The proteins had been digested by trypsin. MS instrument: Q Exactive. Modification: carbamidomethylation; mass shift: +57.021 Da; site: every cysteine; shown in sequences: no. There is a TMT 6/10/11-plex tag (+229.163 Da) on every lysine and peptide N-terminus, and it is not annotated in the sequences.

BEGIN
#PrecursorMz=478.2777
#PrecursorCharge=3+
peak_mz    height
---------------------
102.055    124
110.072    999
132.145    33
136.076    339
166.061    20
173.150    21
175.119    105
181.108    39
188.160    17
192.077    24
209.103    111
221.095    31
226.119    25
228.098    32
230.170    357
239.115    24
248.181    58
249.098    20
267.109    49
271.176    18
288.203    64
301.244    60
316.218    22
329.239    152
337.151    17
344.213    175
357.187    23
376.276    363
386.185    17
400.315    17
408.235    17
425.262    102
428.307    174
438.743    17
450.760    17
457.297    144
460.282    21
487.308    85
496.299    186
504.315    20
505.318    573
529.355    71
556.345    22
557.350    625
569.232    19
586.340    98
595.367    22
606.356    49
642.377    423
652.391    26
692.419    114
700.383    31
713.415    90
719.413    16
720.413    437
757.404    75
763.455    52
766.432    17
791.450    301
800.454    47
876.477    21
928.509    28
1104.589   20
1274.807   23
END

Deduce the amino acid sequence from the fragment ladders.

For the precursor at m/z 478.2777 in charge state 3+, the neutral mass is 1431.811 Da.

Series: y; read from: C-terminus; start: water plus a proton (19.018):
y1 376.276: +357.258 = K(+229.16)
y2 505.318: +129.042 = E
y3 642.377: +137.059 = H
y4 713.415: +71.038 = A
y5 876.477: +163.062 = Y
y7 1104.589: +228.112 = a gap that could be D + L/I, or E + V, or M + P
From: last y ion; to: whole peptide (MH+); difference: 328.23 = V with the terminal +229.16

b ions, from the N-terminus, starting at a proton (1.007):
b1 329.239: +328.232 = V with the terminal +229.16
b2 428.307: +99.068 = V
b3 557.350: +129.043 = E
b4 720.413: +163.063 = Y
b5 791.450: +71.037 = A
b6 928.509: +137.059 = H
Final b -> MH+ less water: 486.30 = a gap that could be E + K(+229.16)

VVEYAHEK, calculated mass 1431.813 Da, is the peptide that was matched.

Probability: 0.99
Peak labels:
m/z 110.072: immonium H
m/z 557.350: b3
m/z 505.318: y2
m/z 720.413: b4
m/z 642.377: y3
m/z 376.276: y1
m/z 230.170: whole tag
m/z 136.076: immonium Y
m/z 791.450: b5
m/z 428.307: b2
m/z 329.239: b1
m/z 102.055: immonium E
m/z 692.419: a4
m/z 209.103: internal AH
m/z 713.415: y4
m/z 487.308: y2-H2O
m/z 529.355: a3
m/z 301.244: a1
m/z 763.455: a5
m/z 267.109: internal HE
m/z 181.108: internal AH-CO
m/z 928.509: b6
m/z 239.115: internal HE-CO
m/z 876.477: y5
m/z 249.098: internal HE-H2O
m/z 1104.589: y7
m/z 400.315: a2
m/z 438.743: y5 2+